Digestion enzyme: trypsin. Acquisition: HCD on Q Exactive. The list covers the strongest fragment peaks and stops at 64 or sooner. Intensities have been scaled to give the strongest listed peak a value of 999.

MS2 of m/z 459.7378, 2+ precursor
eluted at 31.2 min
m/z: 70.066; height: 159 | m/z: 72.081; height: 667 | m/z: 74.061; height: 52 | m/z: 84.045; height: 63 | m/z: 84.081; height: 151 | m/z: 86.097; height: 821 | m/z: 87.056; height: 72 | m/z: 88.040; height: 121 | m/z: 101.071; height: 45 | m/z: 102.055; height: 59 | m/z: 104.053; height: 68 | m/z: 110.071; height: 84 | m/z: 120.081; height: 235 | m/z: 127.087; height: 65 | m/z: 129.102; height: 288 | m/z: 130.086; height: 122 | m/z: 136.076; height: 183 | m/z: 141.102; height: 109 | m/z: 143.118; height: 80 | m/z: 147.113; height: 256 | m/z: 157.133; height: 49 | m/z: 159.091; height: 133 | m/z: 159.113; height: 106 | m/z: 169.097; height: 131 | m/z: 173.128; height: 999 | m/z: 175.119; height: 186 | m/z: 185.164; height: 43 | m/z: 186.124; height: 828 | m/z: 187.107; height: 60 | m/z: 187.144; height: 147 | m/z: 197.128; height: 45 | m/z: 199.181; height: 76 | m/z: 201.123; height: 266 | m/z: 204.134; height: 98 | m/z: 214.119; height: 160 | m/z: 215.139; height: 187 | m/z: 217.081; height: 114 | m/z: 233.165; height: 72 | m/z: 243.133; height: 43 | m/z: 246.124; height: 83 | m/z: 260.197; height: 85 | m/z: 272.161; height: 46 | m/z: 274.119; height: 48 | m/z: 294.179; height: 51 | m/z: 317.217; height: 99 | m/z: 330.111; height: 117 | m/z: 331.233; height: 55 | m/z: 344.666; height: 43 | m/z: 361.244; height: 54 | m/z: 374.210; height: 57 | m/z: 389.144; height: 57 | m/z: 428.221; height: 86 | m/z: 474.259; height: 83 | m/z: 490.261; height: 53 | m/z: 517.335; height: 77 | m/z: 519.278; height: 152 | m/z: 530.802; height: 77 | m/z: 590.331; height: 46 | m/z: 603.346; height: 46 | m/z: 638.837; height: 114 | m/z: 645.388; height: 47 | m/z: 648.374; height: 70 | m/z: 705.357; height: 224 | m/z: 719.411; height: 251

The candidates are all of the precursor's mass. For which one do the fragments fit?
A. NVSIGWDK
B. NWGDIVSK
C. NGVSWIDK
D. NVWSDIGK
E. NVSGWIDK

D, that is, NVWSDIGK.

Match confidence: 0.98
Fragment matches: a2 (186.124); imm. L/I (86.097); imm. V (72.081); y1-H2O (129.102); y1 (147.113); y6 (705.357); b2 (214.119); y5 (519.278); imm. K-NH3 (84.081); imm. W (159.091); y1-NH3 (130.086); imm. D (88.040); y3 (317.217); y2 (204.134); a1 (87.056); y2-NH3 (187.107); internal-WSD (389.144); y6-NH3^2 (344.666)